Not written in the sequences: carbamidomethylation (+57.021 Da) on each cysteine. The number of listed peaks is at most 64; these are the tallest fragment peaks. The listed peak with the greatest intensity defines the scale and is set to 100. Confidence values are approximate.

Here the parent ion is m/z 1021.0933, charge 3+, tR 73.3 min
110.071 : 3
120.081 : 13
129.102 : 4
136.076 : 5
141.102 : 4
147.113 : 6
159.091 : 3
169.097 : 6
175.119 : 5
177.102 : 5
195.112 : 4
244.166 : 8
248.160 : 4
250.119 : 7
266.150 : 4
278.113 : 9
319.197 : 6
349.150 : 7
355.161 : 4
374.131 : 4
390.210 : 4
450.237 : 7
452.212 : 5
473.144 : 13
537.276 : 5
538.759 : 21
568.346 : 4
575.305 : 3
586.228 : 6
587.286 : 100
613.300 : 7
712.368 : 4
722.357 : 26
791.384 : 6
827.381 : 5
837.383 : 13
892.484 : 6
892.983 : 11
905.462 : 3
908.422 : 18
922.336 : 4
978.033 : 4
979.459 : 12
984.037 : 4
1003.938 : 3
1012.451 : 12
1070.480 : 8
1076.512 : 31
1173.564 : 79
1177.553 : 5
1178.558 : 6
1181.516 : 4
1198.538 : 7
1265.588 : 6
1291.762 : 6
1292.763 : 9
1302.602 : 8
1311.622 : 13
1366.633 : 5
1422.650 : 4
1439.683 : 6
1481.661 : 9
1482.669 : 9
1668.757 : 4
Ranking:
- NYAGEEEEEGSGSSEGFEPPAADGQFSGAR - 90%
Mods: none; Explained intensity: 62%; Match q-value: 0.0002; Source protein: Y-box-binding protein 3 (Ybx3, Q9JKB3); Neutral mass: 3060.258 Da; Order taken from the database: N1-Y2, G4-E8, E9-F17, G24-Q25, S27-A29
Ion assignments:
110.071 : 3 (none)
120.081 : 13 (immonium F)
129.102 : 4 (none)
136.076 : 5 (immonium Y)
141.102 : 4 (internal PA-CO)
147.113 : 6 (none)
159.091 : 3 (none)
169.097 : 6 (internal PA)
175.119 : 5 (y(1))
177.102 : 5 (none)
195.112 : 4 (internal PP)
244.166 : 8 (none)
248.160 : 4 (none)
250.119 : 7 (a(2))
266.150 : 4 (internal PPA)
278.113 : 9 (b(2))
319.197 : 6 (none)
349.150 : 7 (b(3))
355.161 : 4 (internal PAAD)
374.131 : 4 (none)
390.210 : 4 (y(4))
450.237 : 7 (none)
452.212 : 5 (internal PPAAD)
473.144 : 13 (none)
537.276 : 5 (y(5))
538.759 : 21 (y(11)^2)
568.346 : 4 (none)
575.305 : 3 (none)
586.228 : 6 (none)
587.286 : 100 (y(12)^2)
613.300 : 7 (none)
712.368 : 4 (none)
722.357 : 26 (y(7))
791.384 : 6 (none)
827.381 : 5 (none)
837.383 : 13 (y(8))
892.484 : 6 (none)
892.983 : 11 (none)
905.462 : 3 (none)
908.422 : 18 (y(9))
922.336 : 4 (b(8))
978.033 : 4 (none)
979.459 : 12 (y(10))
984.037 : 4 (none)
1003.938 : 3 (none)
1012.451 : 12 (none)
1070.480 : 8 (none)
1076.512 : 31 (y(11))
1173.564 : 79 (y(12))
1177.553 : 5 (none)
1178.558 : 6 (none)
1181.516 : 4 (none)
1198.538 : 7 (none)
1265.588 : 6 (none)
1291.762 : 6 (none)
1292.763 : 9 (none)
1302.602 : 8 (y(13))
1311.622 : 13 (none)
1366.633 : 5 (none)
1422.650 : 4 (none)
1439.683 : 6 (none)
1481.661 : 9 (none)
1482.669 : 9 (none)
1668.757 : 4 (none)

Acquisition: Organism(s): Mus musculus. The sample: strain: Min6; material: pancreatic beta cell line cells; treatment: anti-Flag pull-down; extract: Flag immunoprecipitation eluate. The proteins had been digested by trypsin. Fragment spectra were generated by HCD and measured on Orbitrap Fusion Lumos.